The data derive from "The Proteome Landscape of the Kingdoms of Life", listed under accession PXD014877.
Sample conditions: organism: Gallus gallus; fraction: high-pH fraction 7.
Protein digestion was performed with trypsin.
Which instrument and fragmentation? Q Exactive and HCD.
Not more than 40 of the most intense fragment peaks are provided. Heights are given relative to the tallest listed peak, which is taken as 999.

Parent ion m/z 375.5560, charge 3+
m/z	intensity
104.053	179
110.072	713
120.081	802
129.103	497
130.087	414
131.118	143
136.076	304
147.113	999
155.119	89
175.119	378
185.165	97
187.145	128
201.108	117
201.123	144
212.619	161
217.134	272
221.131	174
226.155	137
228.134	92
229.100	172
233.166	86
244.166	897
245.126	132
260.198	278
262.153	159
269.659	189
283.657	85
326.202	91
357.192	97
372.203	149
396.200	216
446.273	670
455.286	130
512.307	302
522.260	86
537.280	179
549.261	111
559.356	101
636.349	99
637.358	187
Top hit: TNRPPLALSR
How sure: 99%
Formula: C48H85N17O14; Calculated mass: 1123.6462 Da; Explained intensity: 21%; Bonds covered: 7 of 9; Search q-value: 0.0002; Measured neutral mass: 1123.646 Da
Annotated peaks:
175.119,y1+
262.153,y2+
446.273,y4+
559.356,y5+
455.286,y8++
512.307,y9++
372.203,b3+
283.657,b5++
245.126,y2-NH3+